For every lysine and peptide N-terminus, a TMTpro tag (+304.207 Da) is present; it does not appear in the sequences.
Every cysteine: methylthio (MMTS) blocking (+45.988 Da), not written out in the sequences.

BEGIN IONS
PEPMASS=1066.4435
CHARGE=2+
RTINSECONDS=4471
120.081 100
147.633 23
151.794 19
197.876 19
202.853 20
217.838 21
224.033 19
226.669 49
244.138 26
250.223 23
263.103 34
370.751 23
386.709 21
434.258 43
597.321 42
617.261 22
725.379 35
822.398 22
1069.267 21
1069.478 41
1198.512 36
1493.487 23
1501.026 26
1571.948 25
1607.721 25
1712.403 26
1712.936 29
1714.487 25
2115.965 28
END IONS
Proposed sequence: EYQGGDDEFFDLDDY, moderate, 80%
Ion assignments: 434.258 [b1+]; 597.321 [b2+]; 725.379 [b3+]; 1069.478 [b7+]; 1198.512 [b8+]; 822.398 [b5-NH3+]; 120.081 [Imm-F]

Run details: The sample was taken from Homo sapiens. Experimental condition: strain: LNCaP; material: nuclear lysate. The proteins had been digested by trypsin. Acquisition details: instrument Orbitrap Exploris 480, fragmentation HCD.